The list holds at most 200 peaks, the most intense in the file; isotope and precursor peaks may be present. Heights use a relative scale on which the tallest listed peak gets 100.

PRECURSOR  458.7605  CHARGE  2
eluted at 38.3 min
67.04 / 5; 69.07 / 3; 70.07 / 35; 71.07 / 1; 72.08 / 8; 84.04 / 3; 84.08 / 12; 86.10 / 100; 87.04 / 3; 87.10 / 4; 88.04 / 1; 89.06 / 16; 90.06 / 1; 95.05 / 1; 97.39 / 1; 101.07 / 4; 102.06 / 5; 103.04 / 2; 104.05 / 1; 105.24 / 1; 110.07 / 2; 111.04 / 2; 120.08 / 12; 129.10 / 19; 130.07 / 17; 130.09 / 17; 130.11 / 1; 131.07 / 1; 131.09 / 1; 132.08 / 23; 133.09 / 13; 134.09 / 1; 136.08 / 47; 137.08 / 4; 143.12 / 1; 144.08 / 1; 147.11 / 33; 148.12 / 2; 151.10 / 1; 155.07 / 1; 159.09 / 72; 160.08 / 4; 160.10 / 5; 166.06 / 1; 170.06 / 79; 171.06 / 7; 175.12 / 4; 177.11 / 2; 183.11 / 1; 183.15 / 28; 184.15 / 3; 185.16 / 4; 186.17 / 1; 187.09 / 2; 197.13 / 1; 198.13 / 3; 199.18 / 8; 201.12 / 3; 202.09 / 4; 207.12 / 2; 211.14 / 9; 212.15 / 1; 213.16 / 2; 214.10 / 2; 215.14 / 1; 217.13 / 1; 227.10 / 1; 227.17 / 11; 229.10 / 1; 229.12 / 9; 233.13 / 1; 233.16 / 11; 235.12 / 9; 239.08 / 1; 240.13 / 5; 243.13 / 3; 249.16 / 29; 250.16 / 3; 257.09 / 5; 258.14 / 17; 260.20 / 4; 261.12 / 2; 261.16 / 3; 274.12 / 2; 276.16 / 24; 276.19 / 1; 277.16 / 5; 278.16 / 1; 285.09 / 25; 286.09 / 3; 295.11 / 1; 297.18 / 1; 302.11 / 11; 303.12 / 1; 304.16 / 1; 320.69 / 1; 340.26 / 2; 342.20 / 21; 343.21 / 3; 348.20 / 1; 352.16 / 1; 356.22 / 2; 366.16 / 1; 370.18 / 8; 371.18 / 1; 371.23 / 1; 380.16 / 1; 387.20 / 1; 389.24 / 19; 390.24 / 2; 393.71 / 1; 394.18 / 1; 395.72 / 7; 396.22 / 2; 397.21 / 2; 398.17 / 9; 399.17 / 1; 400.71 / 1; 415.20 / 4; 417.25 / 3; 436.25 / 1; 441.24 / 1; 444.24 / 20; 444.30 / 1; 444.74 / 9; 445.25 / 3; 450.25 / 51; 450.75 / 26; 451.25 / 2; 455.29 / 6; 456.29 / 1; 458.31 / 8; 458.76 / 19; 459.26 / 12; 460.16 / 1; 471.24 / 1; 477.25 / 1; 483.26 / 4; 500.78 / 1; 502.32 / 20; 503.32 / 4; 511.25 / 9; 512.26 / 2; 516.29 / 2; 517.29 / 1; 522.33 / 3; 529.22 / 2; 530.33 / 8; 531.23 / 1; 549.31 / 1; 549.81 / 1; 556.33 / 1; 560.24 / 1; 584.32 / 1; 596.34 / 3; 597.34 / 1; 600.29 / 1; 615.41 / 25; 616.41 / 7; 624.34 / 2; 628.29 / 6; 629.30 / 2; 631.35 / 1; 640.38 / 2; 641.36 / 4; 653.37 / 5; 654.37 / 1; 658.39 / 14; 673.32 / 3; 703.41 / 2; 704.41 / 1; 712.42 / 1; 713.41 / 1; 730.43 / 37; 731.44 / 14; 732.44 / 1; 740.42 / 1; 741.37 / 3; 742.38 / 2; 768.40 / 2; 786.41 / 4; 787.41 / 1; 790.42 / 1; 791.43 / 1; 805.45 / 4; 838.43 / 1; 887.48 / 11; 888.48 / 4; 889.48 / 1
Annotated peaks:
147.11  y1 +K
276.16  y2 +E
389.24  y3 +I
502.32  y4 +L
615.41  y5 +I
730.43  y6 +D
302.11  b2 +WD
415.20  b3 +I
641.36  b5 +LI
129.10  y1-18
130.09  y1-17
258.14  y2-18
371.23  y3-18
712.42  y6-18
713.41  y6-17
274.12  a2
387.20  a3
450.25  precursor-17^2+
458.76  precursor^2+
340.26  int. ILI
342.20  int. DIL
356.22  int. LIE
455.29  int. DILI
84.04  immonium E-18
84.08  immonium K-17
86.10  immonium L/I
88.04  immonium D
102.06  immonium E
159.09  immonium W
87.10  immonium L/I isotope
130.11  y1-18 isotope
131.09  y1-17 isotope
148.12  y1 isotope
160.10  immonium W isotope
277.16  y2 isotope
278.16  y2 2nd isotope
303.12  b2 isotope
343.21  int. DIL isotope
390.24  y3 isotope
450.75  precursor-17^2+ isotope
451.25  precursor-17^2+ 2nd isotope
456.29  int. DILI isotope
459.26  precursor^2+ isotope
503.32  y4 isotope
616.41  y5 isotope
731.44  y6 isotope
732.44  y6 2nd isotope
Likeliest peptide: WDILIEK (firm)
Molecular formula: C44H69N9O12
Precursor error: -0.1 ppm
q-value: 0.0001
Protein: Uncharacterized protein (NEZAVI_LOCUS235, A0A9P0GWJ9)
Species: Nezara viridula
Precursor neutral mass: 915.506 Da
Stretches of unproven order: none

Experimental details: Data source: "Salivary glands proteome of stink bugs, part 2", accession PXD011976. Sample: Nezara viridula. Experimental condition: material: salivary glands; sex and stage: mature female; extract: soluble protein extract, trypsin digest. Digestion was done with trypsin. The spectra were recorded on Q Exactive Plus.